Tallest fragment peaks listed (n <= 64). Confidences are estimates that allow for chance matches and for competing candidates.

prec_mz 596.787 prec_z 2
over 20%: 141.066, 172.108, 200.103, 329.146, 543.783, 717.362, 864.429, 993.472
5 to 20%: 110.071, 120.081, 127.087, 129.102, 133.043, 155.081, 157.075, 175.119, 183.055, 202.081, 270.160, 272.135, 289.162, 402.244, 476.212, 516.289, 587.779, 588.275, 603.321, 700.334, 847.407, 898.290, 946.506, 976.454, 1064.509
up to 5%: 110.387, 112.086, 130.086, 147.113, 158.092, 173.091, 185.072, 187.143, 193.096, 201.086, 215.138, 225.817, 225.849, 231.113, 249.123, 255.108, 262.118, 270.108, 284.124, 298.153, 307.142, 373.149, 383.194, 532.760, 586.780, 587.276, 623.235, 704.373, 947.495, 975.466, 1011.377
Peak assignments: 175.119 = y1 +R, 289.162 = y2 +N, 402.244 = y3 +L, 516.289 = y4 +N, 603.321 = y5 +S, 717.362 = y6 +N, 864.429 = y7 +F, 993.472 = y8 +E, 1064.509 = y9 +A, 532.760 = y9++, 200.103 = b2 +(cam)-AA, 329.146 = b3 +E, 476.212 = b4 +F, 158.092 = y1-NH3, 272.135 = y2-NH3, 700.334 = y6-NH3, 847.407 = y7-NH3, 975.466 = y8-H2O, 976.454 = y8-NH3, 172.108 = a2, 587.779 = precursor-H2O++, 588.275 = precursor-NH3++, 173.091 = internal AE-CO, 201.086 = internal AE, 202.081 = internal NS, 262.118 = internal FN, 112.086 = immonium R-NH3, 120.081 = immonium F
Rank 1: (cam)-AAEFNSNLNR, probability 85% / none of these, probability 15%
Elemental formula: C49H77N17O18 | Theoretical neutral mass: 1191.5632 Da | Protein match: PHD finger protein 10 (PHF10, Q8WUB8) | Protein positions: 207-216 | Taxon: Homo sapiens | Observed mass: 1191.559 Da | Order not shown by the fragments: none

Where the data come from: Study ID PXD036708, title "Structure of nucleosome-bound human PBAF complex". Origin (species): Homo sapiens. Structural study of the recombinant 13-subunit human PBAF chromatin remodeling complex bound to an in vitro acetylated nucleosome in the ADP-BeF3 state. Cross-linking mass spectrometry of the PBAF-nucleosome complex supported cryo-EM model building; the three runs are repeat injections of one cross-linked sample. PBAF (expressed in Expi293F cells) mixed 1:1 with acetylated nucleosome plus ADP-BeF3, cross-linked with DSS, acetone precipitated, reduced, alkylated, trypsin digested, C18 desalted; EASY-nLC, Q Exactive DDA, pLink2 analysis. Sample conditions: strain: Expi293F; material: purified recombinant PBAF complex bound to acetylated nucleosome; treatment: DSS cross-linking with ADP-BeF3. Digest: trypsin. Recorded with HCD fragmentation (instrument: Q Exactive).